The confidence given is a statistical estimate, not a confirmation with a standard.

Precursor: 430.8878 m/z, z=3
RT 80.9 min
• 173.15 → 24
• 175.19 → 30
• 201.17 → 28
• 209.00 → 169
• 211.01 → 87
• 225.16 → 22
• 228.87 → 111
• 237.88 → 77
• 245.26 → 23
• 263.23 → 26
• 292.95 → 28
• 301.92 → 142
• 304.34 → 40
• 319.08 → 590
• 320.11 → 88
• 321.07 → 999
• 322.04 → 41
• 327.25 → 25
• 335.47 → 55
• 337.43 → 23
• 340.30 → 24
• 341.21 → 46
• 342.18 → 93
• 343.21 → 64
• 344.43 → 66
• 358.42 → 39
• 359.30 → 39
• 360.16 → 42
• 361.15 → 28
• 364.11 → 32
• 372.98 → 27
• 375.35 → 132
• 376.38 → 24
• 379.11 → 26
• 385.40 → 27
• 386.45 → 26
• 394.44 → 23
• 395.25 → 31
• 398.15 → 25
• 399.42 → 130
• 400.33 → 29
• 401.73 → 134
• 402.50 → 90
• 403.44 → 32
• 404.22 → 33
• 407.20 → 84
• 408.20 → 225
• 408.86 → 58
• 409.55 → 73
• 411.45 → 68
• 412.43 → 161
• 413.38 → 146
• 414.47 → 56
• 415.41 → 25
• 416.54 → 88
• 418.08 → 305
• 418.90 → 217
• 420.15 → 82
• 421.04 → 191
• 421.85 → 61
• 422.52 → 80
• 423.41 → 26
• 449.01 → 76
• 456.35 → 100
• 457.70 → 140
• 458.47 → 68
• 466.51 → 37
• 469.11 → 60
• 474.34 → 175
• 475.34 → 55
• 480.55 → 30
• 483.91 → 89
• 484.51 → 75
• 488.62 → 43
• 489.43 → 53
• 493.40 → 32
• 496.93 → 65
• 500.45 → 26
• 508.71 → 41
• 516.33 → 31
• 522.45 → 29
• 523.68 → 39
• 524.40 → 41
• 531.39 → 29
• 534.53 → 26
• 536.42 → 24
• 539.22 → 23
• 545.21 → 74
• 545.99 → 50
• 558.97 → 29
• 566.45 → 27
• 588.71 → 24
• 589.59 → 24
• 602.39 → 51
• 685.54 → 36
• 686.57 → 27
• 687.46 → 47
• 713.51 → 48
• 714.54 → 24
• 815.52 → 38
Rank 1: EDTQTLQSLQK
Estimated confidence: very low, 35%
Precursor neutral mass: 1289.642 Da
Annotation:
474.34 → b4

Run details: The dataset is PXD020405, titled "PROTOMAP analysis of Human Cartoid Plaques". The origin of the sample is Homo sapiens. Proteins were subjected to digestion with trypsin. Fragmentation method: CID. Fragments were measured at unit resolution, so match them within 0.5 m/z.